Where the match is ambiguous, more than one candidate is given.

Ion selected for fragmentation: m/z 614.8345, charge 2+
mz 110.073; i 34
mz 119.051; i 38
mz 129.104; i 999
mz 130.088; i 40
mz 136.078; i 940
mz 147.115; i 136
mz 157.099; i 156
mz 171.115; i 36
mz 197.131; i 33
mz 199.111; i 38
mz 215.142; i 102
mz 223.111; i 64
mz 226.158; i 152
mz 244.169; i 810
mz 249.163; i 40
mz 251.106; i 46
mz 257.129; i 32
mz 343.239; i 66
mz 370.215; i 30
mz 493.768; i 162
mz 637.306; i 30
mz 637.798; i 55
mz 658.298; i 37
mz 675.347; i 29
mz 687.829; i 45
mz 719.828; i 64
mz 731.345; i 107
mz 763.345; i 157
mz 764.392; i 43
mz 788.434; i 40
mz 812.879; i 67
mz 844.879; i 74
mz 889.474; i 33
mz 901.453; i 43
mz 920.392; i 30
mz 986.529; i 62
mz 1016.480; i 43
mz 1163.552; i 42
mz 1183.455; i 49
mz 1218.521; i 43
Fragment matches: 147.12 -> y1 +K, 889.47 -> y8, 986.53 -> y9 +P, 493.77 -> y9²⁺, 130.09 -> y1-NH3, 658.30 -> y6-NH3, 215.14 -> a2
Top hit: ELPTLQAEAEK (confidence 0.90)
Modified residues: none
Elemental formula: C53H89N13O20
Monoisotopic mass: 1227.6347 Da
Precursor error: +16.1 ppm
Source protein: Toxic anion resistance protein (yaaN, A0A1D2LUV1)
Protein's organism: Brochothrix thermosphacta
Observed mass: 1227.654 Da

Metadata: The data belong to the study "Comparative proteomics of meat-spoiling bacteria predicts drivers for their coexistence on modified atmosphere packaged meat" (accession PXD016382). The sample: material: bacterial cells; medium: meat simulation medium; time: exponential growth phase. Proteolysis: trypsin. Instrument: Q Exactive HF-X (fragmentation by HCD).